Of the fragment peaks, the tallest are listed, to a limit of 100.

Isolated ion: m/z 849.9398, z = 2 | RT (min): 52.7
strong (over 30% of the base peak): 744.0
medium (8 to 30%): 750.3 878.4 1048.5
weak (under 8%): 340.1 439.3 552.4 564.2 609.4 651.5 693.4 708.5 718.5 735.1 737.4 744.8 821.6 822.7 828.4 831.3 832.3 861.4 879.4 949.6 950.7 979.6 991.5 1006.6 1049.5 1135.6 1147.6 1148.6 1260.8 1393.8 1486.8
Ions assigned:
693.4 → y5
750.3 → y6 +G
878.4 → y7 +Q
991.5 → y8 +I
1048.5 → y9 +G
1147.6 → y10 +V
1486.8 → y13 +PEI
744.0 → y13²⁺
552.4 → b5
651.5 → b6 +V
708.5 → b7 +G
821.6 → b8 +I
949.6 → b9 +Q
1393.8 → b13
735.1 → y13-H2O²⁺
822.7 → b8 M+1
879.4 → y7 M+1
950.7 → b9 M+1
1049.5 → y9 M+1
1148.6 → y10 M+1
Top hit: IVPEIVGIQGEEEMR
Confidence: firm
Elemental formula: C73H123N19O25S
Precursor error: -0.5 ppm
Intensity explained: 89%
Bond coverage: 8 of 14
Observed mass: 1697.865 Da

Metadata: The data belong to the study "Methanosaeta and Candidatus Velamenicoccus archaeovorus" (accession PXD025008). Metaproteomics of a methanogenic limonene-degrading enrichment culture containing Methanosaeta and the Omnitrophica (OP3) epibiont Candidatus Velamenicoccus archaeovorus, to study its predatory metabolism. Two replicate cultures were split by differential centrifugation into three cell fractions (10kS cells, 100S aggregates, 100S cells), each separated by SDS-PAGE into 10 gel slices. Sample details: run type: fraction series; organism: Methanosaeta and Candidatus Velamenicoccus archaeovorus (enrichment culture); material: cells; medium: methanogenic medium with limonene as carbon source; extract: 10 000 S pellet (10kS cells); fraction: gel slice 01. Digestion of the proteins employed trypsin. Fragment spectra were generated by CID and measured on LTQ Orbitrap Velos. MS2 resolution: low (0.5 m/z tolerance).